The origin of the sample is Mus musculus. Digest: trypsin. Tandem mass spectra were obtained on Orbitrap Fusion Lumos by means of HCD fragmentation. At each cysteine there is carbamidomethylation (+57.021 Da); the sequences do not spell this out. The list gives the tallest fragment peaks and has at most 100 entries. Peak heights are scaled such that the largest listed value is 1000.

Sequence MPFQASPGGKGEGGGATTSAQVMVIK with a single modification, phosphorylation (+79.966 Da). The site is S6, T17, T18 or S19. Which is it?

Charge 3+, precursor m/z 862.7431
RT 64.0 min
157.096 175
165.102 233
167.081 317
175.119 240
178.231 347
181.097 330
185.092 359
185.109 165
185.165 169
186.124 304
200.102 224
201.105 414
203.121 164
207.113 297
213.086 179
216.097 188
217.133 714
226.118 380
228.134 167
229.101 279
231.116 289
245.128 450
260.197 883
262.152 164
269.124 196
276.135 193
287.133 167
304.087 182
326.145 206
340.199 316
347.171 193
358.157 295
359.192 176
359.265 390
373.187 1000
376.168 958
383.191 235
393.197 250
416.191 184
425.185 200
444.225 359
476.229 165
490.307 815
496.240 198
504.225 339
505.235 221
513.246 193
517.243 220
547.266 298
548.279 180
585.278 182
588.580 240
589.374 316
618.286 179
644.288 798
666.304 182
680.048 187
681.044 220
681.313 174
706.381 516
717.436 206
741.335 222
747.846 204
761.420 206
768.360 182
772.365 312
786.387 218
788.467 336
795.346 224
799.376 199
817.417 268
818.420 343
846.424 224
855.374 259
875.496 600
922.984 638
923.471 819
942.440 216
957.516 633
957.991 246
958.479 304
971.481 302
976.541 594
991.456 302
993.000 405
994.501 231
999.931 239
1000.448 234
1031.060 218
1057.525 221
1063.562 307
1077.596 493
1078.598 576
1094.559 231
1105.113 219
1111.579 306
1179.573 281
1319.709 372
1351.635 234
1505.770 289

The residue carrying it is S6: MPFQAS[Phospho]PGGKGEGGGATTSAQVMVIK. y20^2+ at 922.984, y10 at 1077.596 and y14 at 1319.709 can be explained by S6 but not by T17. Looking at y20^2+ at 922.984, y9 at 976.541 and y10 at 1077.596, the match is with S6, not with T18. y8 at 875.496, y20^2+ at 922.984 and y9 at 976.541 will fit S6 but will not fit S19.

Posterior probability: 0.99
Peak labels: a2 at 201.105 | b2 at 229.101 | y2 at 260.197 | int. SAQ-H2O at 269.124 | int. SAQ at 287.133 | int. PGGK at 340.199 | int. FQA at 347.171 | b3-H2O at 358.157 | y3 at 359.265 | int. PFQ at 373.187 | b3 at 376.168 | int. PFQA at 444.225 | a4 at 476.229 | y4 at 490.307 | b4 at 504.225 | b12-H3PO4^2+ at 585.278 | y5 at 589.374 | b6-H3PO4 at 644.288 | y6 at 717.436 | b7-H3PO4 at 741.335 | y7 at 788.467 | y17^2+ at 817.417 | b9-H3PO4 at 855.374 | y8 at 875.496 | y20^2+ at 922.984 | y9 at 976.541 | y22-H3PO4^2+ at 993.000 | y10 at 1077.596 | y10 isotope at 1078.598 | y24^2+ at 1179.573 | y14 at 1319.709 | y16 at 1505.770